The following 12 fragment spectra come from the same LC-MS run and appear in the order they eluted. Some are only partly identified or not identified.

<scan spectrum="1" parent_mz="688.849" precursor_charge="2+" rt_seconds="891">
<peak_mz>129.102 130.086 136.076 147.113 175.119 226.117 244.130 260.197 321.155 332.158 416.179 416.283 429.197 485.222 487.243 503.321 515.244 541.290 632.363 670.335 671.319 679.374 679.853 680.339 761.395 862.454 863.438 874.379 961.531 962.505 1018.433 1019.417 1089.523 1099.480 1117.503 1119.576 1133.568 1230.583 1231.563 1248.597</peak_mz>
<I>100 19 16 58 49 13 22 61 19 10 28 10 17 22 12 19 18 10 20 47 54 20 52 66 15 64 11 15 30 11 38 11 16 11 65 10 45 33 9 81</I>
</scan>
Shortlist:
- KDGDVTEESGVLK | 99%
PTMs: none
Molecular formula: C57H97N15O24
Source protein: Peptidoglycan-binding lysin domain protein (Celly_0179, F0RGI9)
Residues: 20-32
Peak assignments: 129.102 y1-H2O, 1248.597 y12, 680.339 prec-NH3^2, 1117.503 b11, 862.454 y8, 260.197 y2, 147.113 y1, 679.853 prec-H2O^2, 1133.568 y11, 1018.433 b10, 1230.583 b12, 961.531 y9, 416.179 b4, 244.130 b2, 632.363 y6, 130.086 y1-NH3, 503.321 y5, 515.244 b5, 874.379 b8, 761.395 y7, 226.117 b2-H2O, 1099.480 b11-H2O, 416.283 y4, 1231.563 y12-NH3

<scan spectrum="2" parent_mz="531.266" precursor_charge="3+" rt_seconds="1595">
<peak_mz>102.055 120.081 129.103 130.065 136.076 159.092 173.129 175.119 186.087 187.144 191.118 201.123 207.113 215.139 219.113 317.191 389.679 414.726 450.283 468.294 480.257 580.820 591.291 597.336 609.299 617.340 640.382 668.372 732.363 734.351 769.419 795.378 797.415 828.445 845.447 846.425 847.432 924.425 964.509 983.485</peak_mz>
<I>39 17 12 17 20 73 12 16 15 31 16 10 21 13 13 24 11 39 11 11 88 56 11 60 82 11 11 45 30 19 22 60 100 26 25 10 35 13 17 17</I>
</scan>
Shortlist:
- RLPTEAEWEYAAR | 99%
PTMs: none
Molecular formula: C71H106N20O22
Source protein: Gliding motility-associated lipoprotein GldK (Celly_0759, F0RCB4)
Residues: 295-307
Peak assignments: 797.415 b7, 480.257 y4, 609.299 y5, 159.092 immonium W, 597.336 b5, 795.378 y6, 668.372 b6, 102.055 immonium E, 317.191 y3, 769.419 a7, 136.076 immonium Y, 983.485 b8, 175.119 y1, 924.425 y7, 591.291 y5-H2O, 389.679 y6-NH3^2, 468.294 b4, 640.382 a6, 450.283 b4-H2O

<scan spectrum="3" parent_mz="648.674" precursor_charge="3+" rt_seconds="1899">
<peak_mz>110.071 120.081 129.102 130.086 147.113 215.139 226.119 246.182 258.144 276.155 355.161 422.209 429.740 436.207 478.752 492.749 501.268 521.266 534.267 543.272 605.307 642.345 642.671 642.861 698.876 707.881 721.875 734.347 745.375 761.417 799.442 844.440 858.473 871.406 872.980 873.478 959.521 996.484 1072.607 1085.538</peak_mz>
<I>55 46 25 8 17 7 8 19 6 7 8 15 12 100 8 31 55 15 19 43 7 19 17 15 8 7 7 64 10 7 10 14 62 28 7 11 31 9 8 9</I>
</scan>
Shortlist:
- DRVSFEHLTPLFPQEK with an M+1 precursor | 99%
PTMs: none
Molecular formula: C89H135N23O26
Source protein: Transcription termination factor Rho (rho, F0RGE0)
Residues: 266-281
Peak assignments: 436.207 b7^2, 734.347 b6, 858.473 y7, 110.071 immonium H, 501.268 y4, 120.081 immonium F, 543.272 b9^2, 959.521 y8, 492.749 b8^2, 871.406 b7, 129.102 y1-H2O, 534.267 b9-H2O^2, 147.113 y1, 429.740 y7^2, 1085.538 b9, 130.086 y1-NH3, 226.119 internal PQ, 1072.607 y9, 355.161 internal PQE, 721.875 b12^2, 605.307 b5, 276.155 y2, 761.417 y6, 215.139 internal LT, 258.144 y2-H2O

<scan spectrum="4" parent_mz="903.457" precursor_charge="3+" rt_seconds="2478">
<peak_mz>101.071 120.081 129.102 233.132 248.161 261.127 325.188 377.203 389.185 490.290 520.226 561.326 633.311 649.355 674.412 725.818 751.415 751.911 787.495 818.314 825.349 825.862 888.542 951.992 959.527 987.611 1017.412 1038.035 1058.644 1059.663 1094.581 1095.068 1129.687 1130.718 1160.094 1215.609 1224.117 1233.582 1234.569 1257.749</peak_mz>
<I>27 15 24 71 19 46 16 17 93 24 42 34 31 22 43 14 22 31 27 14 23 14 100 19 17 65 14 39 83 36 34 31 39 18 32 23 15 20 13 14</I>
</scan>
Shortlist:
- M[Oxidation]LQMLGDSKEDADQAAVTILALETK with an M+1 precursor | 99%
PTMs: oxidation on M1
Molecular formula: C114H195N29O42S2
Source protein: Endothelin-converting enzyme 1 (Celly_1578, F0RA58)
Residues: 221-245
Peak assignments: 888.542 y8, 389.185 b3, 1058.644 y10, 233.132 a2, 987.611 y9, 261.127 b2, 674.412 y6, 520.226 b4, 1129.687 y11, 1038.035 y20^2, 561.326 y5, 1094.581 y21^2, 1160.094 y22^2, 633.311 b5, 787.495 y7, 101.071 immonium Q, 490.290 y4, 129.102 y1-H2O, 1215.609 y23-NH3^2, 248.161 y2, 377.203 y3, 325.188 b3-CH4SO, 1224.117 y23^2, 725.818 b13^2, 1257.749 y12

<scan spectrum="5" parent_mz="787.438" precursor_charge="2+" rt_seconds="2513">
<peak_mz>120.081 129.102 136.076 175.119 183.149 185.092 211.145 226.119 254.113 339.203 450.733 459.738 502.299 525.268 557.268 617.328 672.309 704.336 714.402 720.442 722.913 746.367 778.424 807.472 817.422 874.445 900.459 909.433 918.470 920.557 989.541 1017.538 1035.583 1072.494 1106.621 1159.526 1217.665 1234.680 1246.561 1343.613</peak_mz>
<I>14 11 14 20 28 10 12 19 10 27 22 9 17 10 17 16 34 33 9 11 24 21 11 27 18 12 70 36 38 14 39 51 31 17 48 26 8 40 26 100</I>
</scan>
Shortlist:
- GAPIQADLSATFLLR with an M+1 precursor | 90%
PTMs: none
Molecular formula: C71H117N19O21
Source protein: Putative membrane protein (Celly_0086, F0RFW1)
Residues: 228-242
Peak assignments: 1106.621 y10, 1234.680 y11, 1035.583 y9, 807.472 y7, 339.203 b4, 722.913 y13^2, 175.119 y1, 226.119 b3, 920.557 y8, 120.081 immonium F, 720.442 y6, 778.424 prec-NH3^2, 525.268 internal PIQAD, 714.402 y13-NH3^2

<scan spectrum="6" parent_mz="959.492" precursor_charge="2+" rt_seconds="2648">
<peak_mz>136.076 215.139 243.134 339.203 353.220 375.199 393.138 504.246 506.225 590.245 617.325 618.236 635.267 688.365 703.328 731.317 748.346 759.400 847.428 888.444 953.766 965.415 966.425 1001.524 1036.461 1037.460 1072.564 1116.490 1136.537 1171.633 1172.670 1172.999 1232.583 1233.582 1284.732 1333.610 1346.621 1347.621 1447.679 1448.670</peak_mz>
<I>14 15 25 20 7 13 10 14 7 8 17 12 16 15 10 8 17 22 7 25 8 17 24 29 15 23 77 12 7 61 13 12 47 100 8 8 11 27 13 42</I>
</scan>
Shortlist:
- IGLSVTNPVAGMEYFYR with an M+1 precursor | 90%
PTMs: none
Molecular formula: C88H133N21O25S
Source protein: Two component regulator three Y domain-containing protein (Celly_0238, F0RH35)
Residues: 2220-2236
Peak assignments: 1233.582 y10 iso1, 1232.583 y10, 1347.621 y11 iso1, 966.425 y7 iso1, 1037.460 y8 iso1, 965.415 y7, 1036.461 y8, 136.076 immonium Y, 1447.679 y12, 1346.621 y11, 353.220 b4-H2O

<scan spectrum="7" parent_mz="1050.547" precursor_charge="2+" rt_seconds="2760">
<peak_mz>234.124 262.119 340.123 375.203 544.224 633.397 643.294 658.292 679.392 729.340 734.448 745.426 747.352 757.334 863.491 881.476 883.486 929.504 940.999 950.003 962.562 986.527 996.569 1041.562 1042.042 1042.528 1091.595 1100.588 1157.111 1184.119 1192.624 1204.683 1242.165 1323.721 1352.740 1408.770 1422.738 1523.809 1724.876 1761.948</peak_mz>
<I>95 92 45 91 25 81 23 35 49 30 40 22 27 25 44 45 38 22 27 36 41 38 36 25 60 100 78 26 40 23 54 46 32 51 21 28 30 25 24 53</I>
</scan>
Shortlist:
- NFLSNN[Deamidated]GFIEVETPYLIK with an M+1 precursor | 90%
PTMs: deamidation on N6
Molecular formula: C98H147N21O30
Source protein: Aspartate--tRNA ligase (aspS, F0RAR2)
Residues: 153-170
Peak assignments: 234.124 a2, 262.119 b2, 375.203 b3, 633.397 y5, 1091.595 y9, 1204.683 y10, 863.491 y7, 962.562 y8, 734.448 y6, 1408.770 y12, 1523.809 y13, 1724.876 y15

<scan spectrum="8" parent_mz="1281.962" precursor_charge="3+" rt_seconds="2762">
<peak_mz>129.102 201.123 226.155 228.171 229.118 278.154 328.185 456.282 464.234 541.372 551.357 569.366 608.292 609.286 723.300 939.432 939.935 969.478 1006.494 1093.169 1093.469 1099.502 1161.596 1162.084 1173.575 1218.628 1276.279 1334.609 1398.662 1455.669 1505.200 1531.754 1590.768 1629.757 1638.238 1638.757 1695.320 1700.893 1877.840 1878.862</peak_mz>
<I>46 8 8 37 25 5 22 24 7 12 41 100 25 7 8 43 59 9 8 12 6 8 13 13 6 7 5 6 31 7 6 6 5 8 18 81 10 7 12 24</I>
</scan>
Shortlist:
- EVVKIPGIVLENMDTNVDPKQDFYNYVN[Deamidated]GSWMK | 75%
- EVVKIPGIVLENMDTNVDPKQDFYN[Deamidated]YVNGSWMK | 10%
Positional isomers that this scan does not fully resolve.
Source protein: Endothelin-converting enzyme 1 (Celly_1578, F0RA58)
Residues: 38-70
Peak assignments (best match): 569.366 b5, 939.935 y15^2 iso1, 129.102 y1-H2O, 939.432 y15^2, 551.357 b5-H2O, 228.171 internal VK, 608.292 y5, 229.118 b2, 456.282 b4, 328.185 b3, 1638.238 y28^2, 1877.840 y15, 541.372 a5, 1629.757 y28-NH3^2, 723.300 y6, 1099.502 y9, 226.155 internal PK, 201.123 a2, 464.234 y3, 1276.279 prec-NH3^3, 278.154 y2

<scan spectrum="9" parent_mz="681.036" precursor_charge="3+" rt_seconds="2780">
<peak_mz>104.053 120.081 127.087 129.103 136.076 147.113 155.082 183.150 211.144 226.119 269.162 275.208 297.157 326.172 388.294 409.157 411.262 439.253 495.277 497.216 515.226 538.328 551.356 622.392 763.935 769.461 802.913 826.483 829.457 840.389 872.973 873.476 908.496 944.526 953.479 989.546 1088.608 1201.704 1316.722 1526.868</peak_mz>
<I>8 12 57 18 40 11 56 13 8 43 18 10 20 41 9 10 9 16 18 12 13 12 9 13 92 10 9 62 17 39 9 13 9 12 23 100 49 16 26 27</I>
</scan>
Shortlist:
- GPAASMPLDIVYGFAYLKK | 99%
PTMs: none
Molecular formula: C97H149N21O25S
Source protein: Fumarate hydratase class II (fumC, F0RAG1)
Residues: 35-53
Peak assignments: 989.546 y8, 763.935 y13^2, 826.483 y7, 127.087 a2, 155.082 b2, 1088.608 y9, 226.119 b3, 326.172 internal PLD, 136.076 immonium Y, 840.389 b9, 1526.868 y13, 1316.722 y11, 953.479 b10, 297.157 b4, 269.162 a4, 129.103 y1-H2O, 495.277 y8^2, 829.457 y14^2, 439.253 internal PLDI, 1201.704 y10, 515.226 b6, 622.392 y5, 873.476 y15^2 iso1, 183.150 internal PL-CO, 120.081 immonium F, 497.216 b6-H2O, 147.113 y1, 275.208 y2, 769.461 y6, 908.496 y16^2, 388.294 y3, 872.973 y15^2, 551.356 y4, 104.053 immonium M, 211.144 internal PL

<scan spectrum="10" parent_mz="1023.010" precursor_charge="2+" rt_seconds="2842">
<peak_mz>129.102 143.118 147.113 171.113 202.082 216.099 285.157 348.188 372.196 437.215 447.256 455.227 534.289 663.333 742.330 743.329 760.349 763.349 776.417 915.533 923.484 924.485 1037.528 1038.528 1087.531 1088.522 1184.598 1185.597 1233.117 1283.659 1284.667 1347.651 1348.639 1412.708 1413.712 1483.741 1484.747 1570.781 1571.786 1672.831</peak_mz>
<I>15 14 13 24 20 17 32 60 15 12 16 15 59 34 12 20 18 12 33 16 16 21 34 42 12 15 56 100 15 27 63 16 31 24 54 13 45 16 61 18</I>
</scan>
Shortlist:
- VANSTSAEVFNFLESVSNK with an M+2 precursor | 99%
PTMs: none
Molecular formula: C89H139N23O32
Source protein: Aconitate hydratase A (Celly_0466, F0R9H9)
Residues: 110-128
Peak assignments: 1185.597 y10 iso1, 1284.667 y11 iso1, 1571.786 y14 iso1, 348.188 y3, 534.289 y5, 1184.598 y10, 1413.712 y12 iso1, 1484.747 y13 iso1, 1038.528 y9 iso1, 1037.528 y9, 663.333 y6, 776.417 y7, 285.157 b3, 1283.659 y11, 171.113 b2, 1412.708 y12, 924.485 y8 iso1, 743.329 b8-NH3, 202.082 internal NS, 760.349 b8, 923.484 y8, 447.256 y4, 1570.781 y14, 129.102 y1-H2O, 455.227 b5-H2O, 143.118 a2, 147.113 y1, 1483.741 y13

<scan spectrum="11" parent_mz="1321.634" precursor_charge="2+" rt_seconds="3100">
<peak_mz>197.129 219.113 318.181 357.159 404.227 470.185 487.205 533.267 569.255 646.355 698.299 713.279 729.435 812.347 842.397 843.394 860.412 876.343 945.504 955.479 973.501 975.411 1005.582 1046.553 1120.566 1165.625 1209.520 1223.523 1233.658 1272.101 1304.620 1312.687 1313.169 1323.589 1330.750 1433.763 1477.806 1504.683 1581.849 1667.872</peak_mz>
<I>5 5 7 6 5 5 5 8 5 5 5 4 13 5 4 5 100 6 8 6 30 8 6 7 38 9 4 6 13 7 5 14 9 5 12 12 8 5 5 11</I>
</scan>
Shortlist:
- VPEGGEENYSFLSIFLPTEEQTR | 99%
PTMs: none
Molecular formula: C118H176N28O41
Source protein: Glutamine--scyllo-inositol transaminase (Celly_3038, F0RDB3)
Residues: 280-302
Peak assignments: 860.412 y7, 1120.566 y9, 973.501 y8, 1233.658 y10, 1433.763 y12, 1667.872 y14, 975.411 b9, 533.267 y4, 1272.101 y22^2, 955.479 y8-H2O, 812.347 b8, 698.299 b7, 569.255 b6, 843.394 y7-NH3, 404.227 y3, 197.129 b2, 1504.683 b14-H2O, 1209.520 b11, 842.397 y7-H2O

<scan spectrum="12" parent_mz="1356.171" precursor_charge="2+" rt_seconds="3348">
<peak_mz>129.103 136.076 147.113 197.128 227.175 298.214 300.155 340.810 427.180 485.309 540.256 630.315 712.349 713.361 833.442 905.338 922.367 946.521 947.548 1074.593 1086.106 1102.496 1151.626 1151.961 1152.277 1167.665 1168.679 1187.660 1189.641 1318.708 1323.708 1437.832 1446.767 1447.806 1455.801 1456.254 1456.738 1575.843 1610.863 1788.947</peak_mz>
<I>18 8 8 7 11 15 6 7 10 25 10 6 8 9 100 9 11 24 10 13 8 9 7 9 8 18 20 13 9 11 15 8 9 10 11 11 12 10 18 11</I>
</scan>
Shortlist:
- SFMDNNNVTLQQMLQLPAEEIFK with an M+1 precursor | 90%
PTMs: none
Molecular formula: C119H188N30O38S2
Source protein: Gliding motility-associated lipoprotein GldB (Celly_2006, F0RDR7)
Residues: 291-313
Peak assignments: 833.442 y7, 946.521 y8, 129.103 y1-H2O, 1187.660 y10, 1074.593 y9, 1788.947 y15, 922.367 b8, 1318.708 y11, 427.180 internal PAEE, 1446.767 y12, 905.338 b8-NH3, 147.113 y1

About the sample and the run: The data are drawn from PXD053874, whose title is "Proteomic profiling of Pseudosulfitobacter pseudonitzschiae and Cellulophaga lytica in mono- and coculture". Organisms in this study: Cellulophaga lytica and Pseudosulfitobacter pseudonitzschiae. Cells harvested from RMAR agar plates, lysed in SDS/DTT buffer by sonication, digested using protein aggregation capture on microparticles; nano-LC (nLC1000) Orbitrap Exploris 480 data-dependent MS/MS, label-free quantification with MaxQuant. The enzyme used for digestion was trypsin. Data were collected with HCD fragmentation on Orbitrap Exploris 480.